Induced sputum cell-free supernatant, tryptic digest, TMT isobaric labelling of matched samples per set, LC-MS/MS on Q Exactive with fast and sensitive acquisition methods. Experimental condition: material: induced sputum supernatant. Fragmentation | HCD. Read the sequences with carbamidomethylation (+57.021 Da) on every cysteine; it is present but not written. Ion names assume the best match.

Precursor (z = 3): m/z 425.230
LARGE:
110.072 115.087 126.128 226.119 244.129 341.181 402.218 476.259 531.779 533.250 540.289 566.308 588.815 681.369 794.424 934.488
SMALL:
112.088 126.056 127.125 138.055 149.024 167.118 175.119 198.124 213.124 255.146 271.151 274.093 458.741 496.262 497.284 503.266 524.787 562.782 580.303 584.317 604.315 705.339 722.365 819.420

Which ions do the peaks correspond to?
244.129 = y2, 341.181 = y3, 497.284 = y4, 584.317 = y5, 681.369 = y6, 476.259 = y9(2+), 540.289 = y10(2+), 588.815 = y11(2+), 226.119 = y2-H2O, 566.308 = y5-H2O, 934.488 = y9-NH3, 531.779 = y10-NH3(2+), 580.303 = y11-NH3(2+), 458.741 = b9-NH3(2+), 167.118 = a2, 271.151 = internal GGR, 496.262 = internal PQGGR, 112.088 = imm(R-NH3)

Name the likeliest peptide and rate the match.
PPQGGRPSRPPQ, 0.99

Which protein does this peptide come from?
Basic salivary proline-rich protein 2 (PRB2, P02812), residues 405 to 416 (other genes whose proteins hold it: 1).